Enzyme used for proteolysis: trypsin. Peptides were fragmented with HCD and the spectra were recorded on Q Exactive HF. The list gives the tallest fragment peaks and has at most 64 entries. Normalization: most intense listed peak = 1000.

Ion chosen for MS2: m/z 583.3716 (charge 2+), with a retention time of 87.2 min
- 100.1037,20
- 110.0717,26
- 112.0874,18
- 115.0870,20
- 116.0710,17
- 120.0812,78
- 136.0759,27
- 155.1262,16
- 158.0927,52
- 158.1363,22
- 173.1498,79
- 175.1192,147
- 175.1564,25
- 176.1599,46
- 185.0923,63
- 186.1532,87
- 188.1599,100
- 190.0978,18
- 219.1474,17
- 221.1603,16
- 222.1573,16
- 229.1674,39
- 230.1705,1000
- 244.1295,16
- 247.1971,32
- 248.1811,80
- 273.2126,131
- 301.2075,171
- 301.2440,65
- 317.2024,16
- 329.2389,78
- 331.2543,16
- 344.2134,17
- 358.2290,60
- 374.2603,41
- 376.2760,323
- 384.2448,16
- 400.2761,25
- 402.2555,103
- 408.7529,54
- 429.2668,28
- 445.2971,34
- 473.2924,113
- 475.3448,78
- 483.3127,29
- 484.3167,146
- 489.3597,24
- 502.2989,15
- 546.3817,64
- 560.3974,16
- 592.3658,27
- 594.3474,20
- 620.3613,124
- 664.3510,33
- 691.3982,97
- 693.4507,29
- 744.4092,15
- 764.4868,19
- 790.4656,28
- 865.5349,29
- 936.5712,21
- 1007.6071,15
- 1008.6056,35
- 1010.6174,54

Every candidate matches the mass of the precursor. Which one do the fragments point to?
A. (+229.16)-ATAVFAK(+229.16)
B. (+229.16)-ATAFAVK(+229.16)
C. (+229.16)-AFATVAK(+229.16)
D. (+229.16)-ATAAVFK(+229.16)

B, sequence (+229.16)-ATAFAVK(+229.16).

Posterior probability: 99%
Fragment assignments: 120.0812: imm. F | 230.1705: intact tag | 273.2126: a1 | 301.2075: b1 | 374.2603: a2 | 376.2760: y1 | 384.2448: b2-18 | 402.2555: b2 | 445.2971: a3 | 473.2924: b3 | 475.3448: y2 | 546.3817: y3 | 592.3658: a4 | 620.3613: b4 | 691.3982: b5 | 693.4507: y4 | 764.4868: y5 | 790.4656: b6 | 865.5349: y6